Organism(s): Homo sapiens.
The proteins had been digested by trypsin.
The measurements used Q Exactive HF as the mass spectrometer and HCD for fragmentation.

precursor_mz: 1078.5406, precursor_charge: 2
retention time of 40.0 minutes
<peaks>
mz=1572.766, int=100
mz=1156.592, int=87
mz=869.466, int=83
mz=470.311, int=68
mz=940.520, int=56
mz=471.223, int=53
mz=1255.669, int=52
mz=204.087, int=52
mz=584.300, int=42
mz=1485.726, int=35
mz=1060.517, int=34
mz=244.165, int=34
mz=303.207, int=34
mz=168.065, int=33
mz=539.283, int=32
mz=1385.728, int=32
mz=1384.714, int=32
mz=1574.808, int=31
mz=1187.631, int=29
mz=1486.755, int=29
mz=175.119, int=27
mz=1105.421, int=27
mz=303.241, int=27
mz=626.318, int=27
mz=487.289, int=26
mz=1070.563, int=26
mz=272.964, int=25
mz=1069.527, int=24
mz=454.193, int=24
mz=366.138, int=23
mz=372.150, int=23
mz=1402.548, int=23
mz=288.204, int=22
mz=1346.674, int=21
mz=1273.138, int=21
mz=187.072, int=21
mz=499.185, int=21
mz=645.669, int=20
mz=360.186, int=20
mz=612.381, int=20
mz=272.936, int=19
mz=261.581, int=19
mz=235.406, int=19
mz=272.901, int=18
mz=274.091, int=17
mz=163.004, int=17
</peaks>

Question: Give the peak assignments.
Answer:
  244.165 y2+
  487.289 y4+
  869.466 y8+
  940.520 y9+
  1156.592 y11+
  1255.669 y12+
  1384.714 y13+
  1485.726 y14+
  1572.766 y15+
  471.223 b5+
  584.300 b6+
  454.193 b5-NH3+
  1069.527 parent-H2O++
  187.072 internal AD
  372.150 internal ADGQ
  626.318 internal PVAN[Deamidated]DK
  1385.728 y13+ M+1

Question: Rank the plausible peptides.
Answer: VADGQISTEVSEAPVAN[Deamidated]DKPK (0.95)

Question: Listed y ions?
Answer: y2, y4, y8, y9, y11, y12, y13, y14 and y15.

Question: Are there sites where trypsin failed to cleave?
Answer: There are none.

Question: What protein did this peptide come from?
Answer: Sodium- and chloride-dependent GABA transporter 1 (SLC6A1, P30531), residues 8 to 28.

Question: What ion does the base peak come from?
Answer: The identity of the m/z 1572.766 peak is y15+: the last 15 residues (STEVSEAPVANDKPK), charge 1+.